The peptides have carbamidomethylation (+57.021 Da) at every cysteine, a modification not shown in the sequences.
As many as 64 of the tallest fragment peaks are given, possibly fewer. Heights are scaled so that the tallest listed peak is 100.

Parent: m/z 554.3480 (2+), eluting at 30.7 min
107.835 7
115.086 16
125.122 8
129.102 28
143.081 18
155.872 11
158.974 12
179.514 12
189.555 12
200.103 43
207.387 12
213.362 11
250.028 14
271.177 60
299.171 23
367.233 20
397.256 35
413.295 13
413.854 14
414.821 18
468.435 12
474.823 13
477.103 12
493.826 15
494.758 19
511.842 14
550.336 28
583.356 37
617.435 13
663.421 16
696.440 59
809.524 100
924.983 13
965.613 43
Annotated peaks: a2 = 115.086; y1-18 = 129.102; b2 = 143.081; b3 = 200.103; a4 = 271.177; b4 = 299.171; y3 = 397.256; y5 = 583.356; y6 = 696.440; y7 = 809.524; y9 = 965.613
Peptide matches:
#1 AAGVLLSVHLK [firm]
Modified residues: none
Calculated mass: 1106.6812 Da
Mass error: +0.2 ppm
Matched intensity: 59%
Backbone bonds with an ion: 6 of 10
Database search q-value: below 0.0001
Measured neutral mass: 1106.681 Da

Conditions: Sampled organism(s): Flavobacterium johnsoniae UW101. Sample conditions: strain: UW101; extract: SDS-PAGE gel bands, trypsin digest. The peptides come from proteins digested with trypsin. Spectra from Orbitrap Fusion Lumos.